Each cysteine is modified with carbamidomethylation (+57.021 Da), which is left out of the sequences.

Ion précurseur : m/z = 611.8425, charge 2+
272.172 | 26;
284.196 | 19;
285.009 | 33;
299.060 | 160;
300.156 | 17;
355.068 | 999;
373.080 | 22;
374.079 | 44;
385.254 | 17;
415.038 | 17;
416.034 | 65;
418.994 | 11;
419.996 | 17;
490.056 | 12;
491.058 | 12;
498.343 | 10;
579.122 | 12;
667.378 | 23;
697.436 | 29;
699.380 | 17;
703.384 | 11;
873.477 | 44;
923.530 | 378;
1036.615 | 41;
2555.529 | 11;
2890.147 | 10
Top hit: GELPEAQLLPR
Estimated confidence: 99%
Mods: none
Formula: C54H91N15O17
Calculated mass: 1221.6717 Da
Share of listed intensity explained: 25%
Bonds covered: 6 of 10
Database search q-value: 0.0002
Measured neutral mass: 1221.670 Da
Residues the ladder does not order: G1-E2, P4-E5, A6-Q7, P10-R11
Assigned peaks: y2 = 272.17, b3 = 300.16, y3 = 385.25, y4 = 498.34, y6 = 697.44, y8 = 923.53, y9 = 1036.62

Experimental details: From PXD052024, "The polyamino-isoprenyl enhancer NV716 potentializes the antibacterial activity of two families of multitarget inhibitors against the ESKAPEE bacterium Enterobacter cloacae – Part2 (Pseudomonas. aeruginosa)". The sample originates from Pseudomonas aeruginosa BWHPSA046. Experimental condition: strain: PAO1; material: total cell lysate; extract: streptavidin enrichment of desthiobiotin-clicked proteins. enzyme=trypsin. The experiment used Q Exactive Plus as its mass spectrometer. Note that fragments of known charge are reported as if singly charged.